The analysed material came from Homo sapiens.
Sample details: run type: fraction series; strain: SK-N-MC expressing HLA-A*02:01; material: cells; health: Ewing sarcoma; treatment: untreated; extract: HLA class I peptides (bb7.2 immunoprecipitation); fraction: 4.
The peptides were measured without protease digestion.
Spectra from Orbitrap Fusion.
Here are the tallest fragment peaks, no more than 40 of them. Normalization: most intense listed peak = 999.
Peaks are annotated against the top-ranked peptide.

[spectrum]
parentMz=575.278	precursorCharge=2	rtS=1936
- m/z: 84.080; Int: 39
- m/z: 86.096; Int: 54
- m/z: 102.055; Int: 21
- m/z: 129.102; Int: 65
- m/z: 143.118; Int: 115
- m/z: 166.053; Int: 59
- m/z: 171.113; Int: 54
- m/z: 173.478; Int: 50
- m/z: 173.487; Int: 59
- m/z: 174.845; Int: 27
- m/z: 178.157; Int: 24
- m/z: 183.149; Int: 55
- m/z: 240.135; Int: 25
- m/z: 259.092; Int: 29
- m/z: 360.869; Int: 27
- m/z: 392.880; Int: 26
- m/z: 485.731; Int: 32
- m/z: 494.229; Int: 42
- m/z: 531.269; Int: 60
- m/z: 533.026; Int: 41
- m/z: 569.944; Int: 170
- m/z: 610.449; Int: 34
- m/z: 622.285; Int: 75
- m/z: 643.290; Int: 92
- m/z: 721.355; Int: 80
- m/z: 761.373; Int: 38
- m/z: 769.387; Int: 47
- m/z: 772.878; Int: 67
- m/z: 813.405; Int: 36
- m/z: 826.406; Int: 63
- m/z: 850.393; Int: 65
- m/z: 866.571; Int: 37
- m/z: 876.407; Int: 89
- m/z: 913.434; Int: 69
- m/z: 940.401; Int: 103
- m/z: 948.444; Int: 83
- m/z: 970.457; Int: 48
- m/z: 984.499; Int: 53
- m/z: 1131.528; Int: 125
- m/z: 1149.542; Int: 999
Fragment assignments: 166.053 -> y1 +M[Oxidation]; 494.229 -> y4 +KAE; 622.285 -> y5 +Q; 721.355 -> y6 +V; 850.393 -> y7 +E; 171.113 -> b2 +GL; 984.499 -> b9; 143.118 -> a2; 1149.542 -> parent; 84.080 -> Imm-K-NH3; 86.096 -> Imm-L/I; 102.055 -> Imm-E
Candidates, best first:
1. GLEEVQKAEM[Oxidation] (almost certain, 99%)
PTMs: oxidation on M10; Molecular formula: C47H80N12O19S; Monoisotopic mass: 1148.5383 Da; Backbone bonds with an ion: 6 of 9; Source protein: Metaxin-2 (MTX2, O75431); Protein positions: 102-111; Species: Homo sapiens; Observed mass: 1148.541 Da; Order not fixed by the main ion series: G1-L2, K7-E9